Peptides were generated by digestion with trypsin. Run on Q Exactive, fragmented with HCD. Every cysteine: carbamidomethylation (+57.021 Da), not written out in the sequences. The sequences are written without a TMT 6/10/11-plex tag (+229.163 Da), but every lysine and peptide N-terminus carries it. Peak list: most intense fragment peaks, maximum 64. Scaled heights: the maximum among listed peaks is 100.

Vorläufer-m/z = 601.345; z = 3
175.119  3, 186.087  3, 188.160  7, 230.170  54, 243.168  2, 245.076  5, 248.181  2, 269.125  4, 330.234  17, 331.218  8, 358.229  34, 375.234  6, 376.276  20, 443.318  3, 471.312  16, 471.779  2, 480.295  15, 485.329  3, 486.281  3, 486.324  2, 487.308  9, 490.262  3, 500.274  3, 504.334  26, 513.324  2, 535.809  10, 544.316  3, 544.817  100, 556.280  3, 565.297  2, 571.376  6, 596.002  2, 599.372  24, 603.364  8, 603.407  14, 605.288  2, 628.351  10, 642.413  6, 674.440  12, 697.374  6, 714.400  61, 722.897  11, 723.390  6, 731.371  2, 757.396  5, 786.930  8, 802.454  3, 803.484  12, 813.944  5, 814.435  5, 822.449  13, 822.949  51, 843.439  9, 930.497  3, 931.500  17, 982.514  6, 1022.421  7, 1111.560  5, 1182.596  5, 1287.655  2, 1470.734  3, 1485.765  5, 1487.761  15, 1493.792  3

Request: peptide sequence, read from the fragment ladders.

Neutral precursor mass: 1801.013 Da, from m/z 601.345 at charge 3+.

y fragments, read from the C-terminus, starting with one water and one proton (19.018):
y1 376.276: +357.258 = K(+229.16)
y2 504.334: +128.058 = Q
y3 603.407: +99.073 = V
y4 674.440: +71.033 = A
y5 803.484: +129.044 = E
From: last y ion; to: whole peptide (MH+); difference: 998.54 = a gap that this step does not resolve

b ladder, starting at 1.007 for a proton, read from the N-terminus:
b1 358.229: +357.222 = Q with the terminal +229.16
b2 471.312: +113.083 = L/I
b3 599.372: +128.060 = Q
b4 714.400: +115.028 = D
b5 843.439: +129.039 = E

Across the two ladders, b 843.439 to the complement of y 803.484: 156.10 = R

With a calculated mass of 1801.010 Da, QLQDEREAVQK is the matched peptide. Caveat: nothing in these steps tells L from I.

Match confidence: 99%
Peak labels:
m/z 544.817: y7(2+)
m/z 714.400: b4
m/z 230.170: tag ion
m/z 358.229: b1
m/z 504.334: y2
m/z 599.372: b3
m/z 376.276: y1
m/z 330.234: a1
m/z 471.312: b2
m/z 480.295: y6(2+)
m/z 603.407: y3
m/z 674.440: y4
m/z 803.484: y5
m/z 722.897: y10(2+)
m/z 535.809: y7-H2O(2+)
m/z 487.308: y2-NH3
m/z 843.439: b5
m/z 571.376: a3
m/z 697.374: b4-NH3
m/z 982.514: b6-NH3
m/z 1111.560: b7-NH3
m/z 245.076: int. DE
m/z 1182.596: b8-NH3
m/z 443.318: a2
m/z 500.274: b6(2+)
m/z 556.280: b7-NH3(2+)
m/z 471.779: y6-NH3(2+)
m/z 486.324: y2-H2O